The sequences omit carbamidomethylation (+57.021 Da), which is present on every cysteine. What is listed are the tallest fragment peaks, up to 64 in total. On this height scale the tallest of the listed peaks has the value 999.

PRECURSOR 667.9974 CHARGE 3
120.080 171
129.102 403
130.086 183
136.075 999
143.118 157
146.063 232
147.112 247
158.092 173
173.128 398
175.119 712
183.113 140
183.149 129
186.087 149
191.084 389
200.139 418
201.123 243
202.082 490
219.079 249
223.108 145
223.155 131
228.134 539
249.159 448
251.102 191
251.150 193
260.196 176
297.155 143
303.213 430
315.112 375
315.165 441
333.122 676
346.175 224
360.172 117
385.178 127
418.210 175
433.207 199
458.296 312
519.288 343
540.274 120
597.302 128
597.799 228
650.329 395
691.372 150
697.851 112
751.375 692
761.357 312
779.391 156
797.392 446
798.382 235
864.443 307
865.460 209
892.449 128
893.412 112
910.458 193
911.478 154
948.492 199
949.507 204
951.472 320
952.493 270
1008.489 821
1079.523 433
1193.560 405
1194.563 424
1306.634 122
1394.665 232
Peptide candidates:
1) MSNLYSLNAGSLTMSEKR, 0.99
Modifications: none
Elemental formula: C83H140N24O29S2
Monoisotopic mass: 2000.9659 Da
Precursor mass error: +2.2 ppm
Intensity explained: 34%
Protein match: UTP--glucose-1-phosphate uridylyltransferase (UGP2, Q16851)
Protein positions: 405-422
Protein's organism: Homo sapiens
Order not shown by the fragments: M1-S2, L4-L7, A9-L12, S15-E16
Identified fragments: 175.119 -> y1; 303.213 -> y2; 519.288 -> y4; 650.329 -> y5; 751.375 -> y6; 540.274 -> y10²⁺; 597.302 -> y11²⁺; 892.449 -> y16²⁺; 219.079 -> b2; 333.122 -> b3; 158.092 -> y1-NH3; 315.112 -> b3-H2O; 191.084 -> a2; 297.155 -> int SNL-H2O; 315.165 -> int SNL; 136.075 -> imm(Y)

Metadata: Species of origin: Homo sapiens. Conditions of this sample: clinical group: histologically normal; time: fetal; material: liver; extract: basic reversed-phase peptide fractionation; method: basic reversed-phase fractionation, LTQ Orbitrap Elite; fraction: 25. Dissociation method: HCD.